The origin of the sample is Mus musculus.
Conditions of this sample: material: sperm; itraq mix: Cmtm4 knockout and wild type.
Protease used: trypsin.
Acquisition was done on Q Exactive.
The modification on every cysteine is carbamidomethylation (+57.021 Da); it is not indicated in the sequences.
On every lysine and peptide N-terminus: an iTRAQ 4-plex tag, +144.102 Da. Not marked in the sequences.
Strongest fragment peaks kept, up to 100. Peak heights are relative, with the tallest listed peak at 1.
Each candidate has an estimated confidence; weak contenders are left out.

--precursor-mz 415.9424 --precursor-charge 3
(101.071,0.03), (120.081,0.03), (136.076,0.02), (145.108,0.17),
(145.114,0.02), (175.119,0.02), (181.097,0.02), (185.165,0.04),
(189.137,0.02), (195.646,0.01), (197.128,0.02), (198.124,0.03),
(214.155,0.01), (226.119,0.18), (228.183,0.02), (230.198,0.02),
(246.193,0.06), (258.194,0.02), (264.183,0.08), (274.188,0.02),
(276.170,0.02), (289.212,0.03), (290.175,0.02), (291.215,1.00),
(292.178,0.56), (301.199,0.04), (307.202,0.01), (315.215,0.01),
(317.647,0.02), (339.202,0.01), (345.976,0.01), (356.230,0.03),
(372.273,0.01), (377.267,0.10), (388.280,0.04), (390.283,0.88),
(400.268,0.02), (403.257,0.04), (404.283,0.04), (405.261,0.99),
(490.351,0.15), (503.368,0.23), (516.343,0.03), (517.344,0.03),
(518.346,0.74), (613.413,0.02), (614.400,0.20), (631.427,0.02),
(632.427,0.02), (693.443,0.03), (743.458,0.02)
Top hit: FIIPQIVK
Estimated confidence: high
Other candidates: -
Backbone bonds with an ion: 7 of 7; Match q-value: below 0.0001; Protein: L-lactate dehydrogenase B chain (Ldhb, P16125); Location: 120-127; Taxon: Mus musculus
Identified fragments:
  291.22 y1
  390.28 y2
  195.65 y2++
  503.37 y3
  631.43 y4
  292.18 b1
  405.26 b2
  518.35 b3
  743.46 b5
  274.19 y1-NH3
  372.27 y2-H2O
  613.41 y4-H2O
  614.40 y4-NH3
  356.23 y5-NH3++
  264.18 a1
  377.27 a2
  490.35 a3
  198.12 internal PQ-CO
  226.12 internal PQ
  339.20 internal IPQ
  101.07 imm Q
  120.08 imm F
  145.11 tag ion